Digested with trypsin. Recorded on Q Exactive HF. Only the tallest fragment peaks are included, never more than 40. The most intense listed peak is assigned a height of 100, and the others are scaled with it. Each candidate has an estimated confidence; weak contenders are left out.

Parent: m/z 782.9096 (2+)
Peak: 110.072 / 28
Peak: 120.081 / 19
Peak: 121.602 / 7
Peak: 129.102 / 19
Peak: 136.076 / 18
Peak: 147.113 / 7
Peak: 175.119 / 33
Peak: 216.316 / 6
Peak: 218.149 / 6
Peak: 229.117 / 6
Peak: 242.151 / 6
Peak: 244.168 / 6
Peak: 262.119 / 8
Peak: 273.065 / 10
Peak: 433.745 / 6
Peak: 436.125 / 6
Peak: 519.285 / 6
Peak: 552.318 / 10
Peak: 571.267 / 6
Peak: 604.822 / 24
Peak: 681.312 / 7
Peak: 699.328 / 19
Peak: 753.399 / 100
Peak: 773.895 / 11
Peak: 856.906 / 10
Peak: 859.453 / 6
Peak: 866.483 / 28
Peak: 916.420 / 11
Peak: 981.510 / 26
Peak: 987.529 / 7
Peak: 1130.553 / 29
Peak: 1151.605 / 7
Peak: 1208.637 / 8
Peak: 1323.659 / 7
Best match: GALDGGIDIPHSEKR [possible]; alternatively GALDGGLDIPHSEKR [possible]
Measured neutral mass: 1563.805 Da
Identified fragments (top candidate):
m/z 110.072: imm(H)
m/z 175.119: y1
m/z 229.117: LD internal
m/z 242.151: b3
m/z 433.745: y7++
m/z 519.285: y4
m/z 604.822: y11++
m/z 699.328: b8
m/z 753.399: y6
m/z 773.895: prec-H2O++
m/z 866.483: y7
m/z 981.510: y8
m/z 1151.605: y10
m/z 1208.637: y11
m/z 1323.659: y12